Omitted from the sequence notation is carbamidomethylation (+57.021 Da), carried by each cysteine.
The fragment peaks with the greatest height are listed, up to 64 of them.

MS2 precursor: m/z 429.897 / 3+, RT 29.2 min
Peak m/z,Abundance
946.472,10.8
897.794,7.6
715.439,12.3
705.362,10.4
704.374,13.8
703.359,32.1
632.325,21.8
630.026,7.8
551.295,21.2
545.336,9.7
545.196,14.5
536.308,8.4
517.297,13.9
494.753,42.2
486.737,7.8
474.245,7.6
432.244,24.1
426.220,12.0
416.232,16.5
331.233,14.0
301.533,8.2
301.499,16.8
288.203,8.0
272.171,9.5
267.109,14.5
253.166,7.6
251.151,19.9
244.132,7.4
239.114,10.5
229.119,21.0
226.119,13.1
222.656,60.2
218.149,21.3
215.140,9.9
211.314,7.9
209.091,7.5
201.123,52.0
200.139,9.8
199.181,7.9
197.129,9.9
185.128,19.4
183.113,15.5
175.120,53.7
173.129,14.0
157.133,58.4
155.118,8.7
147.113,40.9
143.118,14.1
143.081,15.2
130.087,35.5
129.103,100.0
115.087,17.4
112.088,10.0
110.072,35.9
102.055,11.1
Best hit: VELDKADADLAK
Conf.: 0.99
Modifications: none
Molecular formula: C55H94N14O21
Theoretical neutral mass: 1286.6718 Da
Explained intensity: 37%
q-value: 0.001
Protein: Elongation factor Ts (tsf, A0ABY6ICE8)
Location: 171-182
Species: Streptomyces peucetius
Specificity: one end was not made by the enzyme
Order taken from the database: V1-E2, A8-D9
Annotated peaks:
129.103	y1-H2O
201.123	a2
147.113	y1
130.087	y1-NH3
703.359	y7
632.325	y6
218.149	y2
229.119	b2
416.232	y8++
331.233	y3
517.297	y5
102.055	Imm-E
946.472	y9
200.139	y2-H2O

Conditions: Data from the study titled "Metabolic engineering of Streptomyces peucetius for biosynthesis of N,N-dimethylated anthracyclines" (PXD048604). Taxon: Streptomyces peucetius subsp. caesius. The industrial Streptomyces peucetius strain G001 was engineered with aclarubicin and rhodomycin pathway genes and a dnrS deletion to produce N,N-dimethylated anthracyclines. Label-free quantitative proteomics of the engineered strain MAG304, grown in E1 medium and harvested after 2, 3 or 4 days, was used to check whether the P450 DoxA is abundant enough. The peptides come from proteins digested with trypsin. Precursors were fragmented using HCD; instrument: Q Exactive HF.